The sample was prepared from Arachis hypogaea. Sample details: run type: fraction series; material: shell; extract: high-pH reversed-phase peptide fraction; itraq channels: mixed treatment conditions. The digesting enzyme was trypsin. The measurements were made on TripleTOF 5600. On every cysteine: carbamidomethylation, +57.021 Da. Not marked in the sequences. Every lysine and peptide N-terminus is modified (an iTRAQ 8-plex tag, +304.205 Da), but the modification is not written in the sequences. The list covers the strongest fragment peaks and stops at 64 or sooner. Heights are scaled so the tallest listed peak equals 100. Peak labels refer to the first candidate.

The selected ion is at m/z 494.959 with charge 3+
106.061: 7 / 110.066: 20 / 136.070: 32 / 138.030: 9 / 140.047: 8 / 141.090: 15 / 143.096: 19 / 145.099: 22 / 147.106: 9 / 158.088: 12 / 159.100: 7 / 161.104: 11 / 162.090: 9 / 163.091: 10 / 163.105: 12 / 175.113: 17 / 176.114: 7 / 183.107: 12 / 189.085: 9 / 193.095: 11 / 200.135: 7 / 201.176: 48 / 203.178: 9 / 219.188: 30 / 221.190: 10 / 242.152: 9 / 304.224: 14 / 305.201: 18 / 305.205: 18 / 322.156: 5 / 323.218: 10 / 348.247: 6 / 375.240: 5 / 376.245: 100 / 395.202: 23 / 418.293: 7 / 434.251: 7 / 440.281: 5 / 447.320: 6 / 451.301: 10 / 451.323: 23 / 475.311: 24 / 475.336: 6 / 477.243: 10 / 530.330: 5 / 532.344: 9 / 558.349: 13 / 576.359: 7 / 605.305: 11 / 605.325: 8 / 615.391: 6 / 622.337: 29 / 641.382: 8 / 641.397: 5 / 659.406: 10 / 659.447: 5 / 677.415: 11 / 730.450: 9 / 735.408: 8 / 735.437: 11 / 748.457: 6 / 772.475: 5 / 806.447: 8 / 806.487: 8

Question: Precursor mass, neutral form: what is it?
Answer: Neutral mass = 3 × (m/z − 1.00728) = 1481.855 Da.

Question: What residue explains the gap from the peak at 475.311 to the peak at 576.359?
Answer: The separation is 101.048, consistent with threonine (T) at residue mass 101.048.

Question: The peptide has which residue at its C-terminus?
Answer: Residue: arginine (R).

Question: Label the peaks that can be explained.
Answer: y3 at 395.202 | y5 at 622.337 | y6 at 735.408 | y7 at 806.447 | b1 at 376.245 | b2 at 475.311 | b3 at 576.359 | b4 at 677.415 | b5 at 748.457 | y4-NH3 at 477.243 | y5-NH3 at 605.305 | b3-H2O at 558.349 | b4-H2O at 659.406 | b5-H2O at 730.450 | a1 at 348.247 | a2 at 447.320

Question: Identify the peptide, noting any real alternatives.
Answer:
1. AVTTAIQVGYR, confident

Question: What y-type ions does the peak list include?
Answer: y3, y5, y6 and y7.

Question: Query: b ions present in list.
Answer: b1, b2, b3, b4 and b5.